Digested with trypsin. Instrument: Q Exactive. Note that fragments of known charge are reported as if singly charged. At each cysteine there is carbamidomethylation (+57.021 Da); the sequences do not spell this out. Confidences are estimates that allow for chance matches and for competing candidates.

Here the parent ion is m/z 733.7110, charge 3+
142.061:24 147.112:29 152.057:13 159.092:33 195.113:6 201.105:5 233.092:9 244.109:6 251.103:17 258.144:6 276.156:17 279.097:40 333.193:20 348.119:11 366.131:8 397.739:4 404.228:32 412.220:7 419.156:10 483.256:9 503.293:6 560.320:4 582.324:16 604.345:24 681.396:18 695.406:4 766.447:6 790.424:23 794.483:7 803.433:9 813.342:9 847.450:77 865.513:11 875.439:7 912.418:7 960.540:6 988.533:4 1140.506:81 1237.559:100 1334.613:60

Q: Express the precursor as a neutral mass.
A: From (m/z − 1.00728) × 3 we get 2198.111 Da.

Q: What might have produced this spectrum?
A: VPSNIAVLAPPPMVYQMDEK, confident, 99%

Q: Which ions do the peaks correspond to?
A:
147.112: y1 +K
276.156: y2 +E
813.342: y6
912.418: y7 +V
1140.506: y9 +PM
1237.559: y10 +P
1334.613: y11 +P
582.324: b6
681.396: b7 +V
794.483: b8 +L
865.513: b9 +A
258.144: y2-18
195.113: PP internal
412.220: PSNI internal
483.256: PSNIA internal

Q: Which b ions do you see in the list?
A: b6, b7, b8 and b9.

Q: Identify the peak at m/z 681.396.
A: It is b7 at m/z 681.396: the first 7 residues (VPSNIAV), charge 1+.